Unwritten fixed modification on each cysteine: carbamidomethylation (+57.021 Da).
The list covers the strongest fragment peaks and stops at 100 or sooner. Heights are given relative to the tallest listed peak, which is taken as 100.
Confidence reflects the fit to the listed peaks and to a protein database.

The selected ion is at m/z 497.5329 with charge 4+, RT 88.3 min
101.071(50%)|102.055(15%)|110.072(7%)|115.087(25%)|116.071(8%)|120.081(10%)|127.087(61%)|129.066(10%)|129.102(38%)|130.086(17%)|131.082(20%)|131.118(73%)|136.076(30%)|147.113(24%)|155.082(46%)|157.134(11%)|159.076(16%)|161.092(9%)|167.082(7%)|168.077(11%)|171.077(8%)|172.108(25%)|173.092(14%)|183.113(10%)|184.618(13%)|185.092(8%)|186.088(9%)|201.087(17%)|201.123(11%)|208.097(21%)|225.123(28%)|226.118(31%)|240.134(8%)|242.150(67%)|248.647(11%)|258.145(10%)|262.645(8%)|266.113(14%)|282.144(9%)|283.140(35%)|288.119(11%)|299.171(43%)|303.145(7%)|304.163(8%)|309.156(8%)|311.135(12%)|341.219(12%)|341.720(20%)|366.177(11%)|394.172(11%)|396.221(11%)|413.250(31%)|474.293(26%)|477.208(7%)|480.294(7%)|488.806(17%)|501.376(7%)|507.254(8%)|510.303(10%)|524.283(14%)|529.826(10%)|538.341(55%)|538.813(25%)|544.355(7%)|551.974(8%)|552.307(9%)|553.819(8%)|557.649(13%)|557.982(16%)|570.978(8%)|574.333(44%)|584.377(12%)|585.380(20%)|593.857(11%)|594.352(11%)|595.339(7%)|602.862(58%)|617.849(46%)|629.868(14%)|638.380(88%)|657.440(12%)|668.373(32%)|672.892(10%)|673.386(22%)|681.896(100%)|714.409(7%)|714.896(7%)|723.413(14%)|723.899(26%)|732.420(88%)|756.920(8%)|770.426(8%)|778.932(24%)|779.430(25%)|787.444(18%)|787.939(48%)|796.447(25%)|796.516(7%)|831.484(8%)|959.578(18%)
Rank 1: LQGPQTSAEVYRILRQK
Match probability: 99%
Formula: C87H147N27O26; Monoisotopic mass: 1986.1011 Da; Precursor error: +0.7 ppm; Protein match: Glycerol-3-phosphate dehydrogenase 1-like protein (Gpd1l, Q3ULJ0); Position in protein: 299-315; Stretches of unproven order: L1-Q2, Y11-R12, R15-Q16
Peaks accounted for: y11^2 at 681.896; y12^2 at 732.420; y10^2 at 638.380; b2 at 242.150; internal GP-CO at 127.087; y9^2 at 602.862; y8^2 at 538.341; immonium Q at 101.071; y13-NH3^2 at 787.939; internal GP at 155.082; b3 at 299.171; y1-H2O at 129.102; internal QGP at 283.140; internal PQ at 226.118; immonium Y at 136.076; b2-NH3 at 225.123; b14^2 M+1 at 779.430; y13^2 at 796.447; y1 at 147.113; b14^2 at 778.932; y11-NH3^2 at 673.386; internal SA-CO at 131.082; y7-NH3 at 959.578; y13-H2O^2 at 787.444; internal AE at 201.087; y1-NH3 at 130.086; y7^2 at 488.806; internal SA at 159.076; immonium E at 102.055; y12-H2O^2 at 723.413; internal AE-CO at 173.092; b5 at 524.283; y10-NH3^2 at 629.868; y5 at 657.440; y9-NH3^2 at 594.352; b4 at 396.221; internal SAE at 288.119; y9-H2O^2 at 593.857; y2-NH3 at 258.145; y8-NH3^2 at 529.826; y11-H2O^2 at 672.892; b3-NH3 at 282.144; internal QG at 186.088; b5-NH3 at 507.254; y4 at 544.355; y7-NH3^2 at 480.294; y6-NH3 at 796.516

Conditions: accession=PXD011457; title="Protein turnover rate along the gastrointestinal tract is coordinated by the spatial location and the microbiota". organism=Mus musculus. Conditions of this sample: fraction: SAX fraction pH 11. Digested with trypsin. Fragmentation = HCD.